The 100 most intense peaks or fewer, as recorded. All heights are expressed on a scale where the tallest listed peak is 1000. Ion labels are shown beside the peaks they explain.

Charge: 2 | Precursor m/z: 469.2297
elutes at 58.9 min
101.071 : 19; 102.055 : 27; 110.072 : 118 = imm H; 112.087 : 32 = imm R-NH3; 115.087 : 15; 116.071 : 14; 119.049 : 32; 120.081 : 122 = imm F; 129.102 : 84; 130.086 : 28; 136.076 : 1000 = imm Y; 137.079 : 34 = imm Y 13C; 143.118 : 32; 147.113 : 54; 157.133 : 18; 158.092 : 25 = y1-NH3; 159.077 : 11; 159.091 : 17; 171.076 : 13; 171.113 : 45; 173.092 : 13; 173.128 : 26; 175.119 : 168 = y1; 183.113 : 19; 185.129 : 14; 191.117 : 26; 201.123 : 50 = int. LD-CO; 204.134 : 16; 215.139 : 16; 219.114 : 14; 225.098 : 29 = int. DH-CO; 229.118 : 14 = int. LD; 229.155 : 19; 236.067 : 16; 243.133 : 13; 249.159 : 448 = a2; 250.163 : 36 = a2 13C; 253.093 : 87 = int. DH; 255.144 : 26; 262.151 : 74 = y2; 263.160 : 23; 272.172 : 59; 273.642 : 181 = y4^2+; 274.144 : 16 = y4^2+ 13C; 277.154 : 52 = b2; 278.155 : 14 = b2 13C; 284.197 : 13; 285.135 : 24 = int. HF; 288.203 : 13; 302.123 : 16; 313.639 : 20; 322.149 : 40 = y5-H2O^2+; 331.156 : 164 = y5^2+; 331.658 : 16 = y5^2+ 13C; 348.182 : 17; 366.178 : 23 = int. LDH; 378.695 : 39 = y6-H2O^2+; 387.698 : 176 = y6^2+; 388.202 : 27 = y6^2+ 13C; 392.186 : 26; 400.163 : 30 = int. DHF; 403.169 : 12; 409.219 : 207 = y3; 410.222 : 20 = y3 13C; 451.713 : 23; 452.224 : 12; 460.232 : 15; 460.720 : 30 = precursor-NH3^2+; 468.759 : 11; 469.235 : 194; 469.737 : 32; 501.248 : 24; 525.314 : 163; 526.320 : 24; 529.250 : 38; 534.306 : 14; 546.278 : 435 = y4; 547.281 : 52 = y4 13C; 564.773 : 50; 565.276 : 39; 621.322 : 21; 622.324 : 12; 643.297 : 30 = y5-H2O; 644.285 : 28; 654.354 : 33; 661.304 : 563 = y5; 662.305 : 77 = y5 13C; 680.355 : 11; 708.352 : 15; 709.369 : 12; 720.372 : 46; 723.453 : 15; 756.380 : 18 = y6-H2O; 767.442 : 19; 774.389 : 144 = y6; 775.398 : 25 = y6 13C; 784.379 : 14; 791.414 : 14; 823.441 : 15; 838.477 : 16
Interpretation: YLDHFSR
How sure: 0.99
Error: -0.6 ppm
Explained intensity: 73%
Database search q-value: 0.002
Protein: Inactive hydroxysteroid dehydrogenase-like protein 1 (Hsdl1, Q8BTX9)
Position in protein: 224-230
Taxon: Mus musculus
Neutral mass: 936.445 Da

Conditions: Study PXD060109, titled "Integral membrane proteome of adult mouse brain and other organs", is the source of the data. The biological material was derived from Mus musculus. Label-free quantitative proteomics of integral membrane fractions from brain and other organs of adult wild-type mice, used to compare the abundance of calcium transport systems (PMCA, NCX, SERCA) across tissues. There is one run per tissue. Recorded for this sample: genotype: wild type; material: spleen; extract: integral membrane fraction (carbonate-extracted); time: adult. enzyme=trypsin.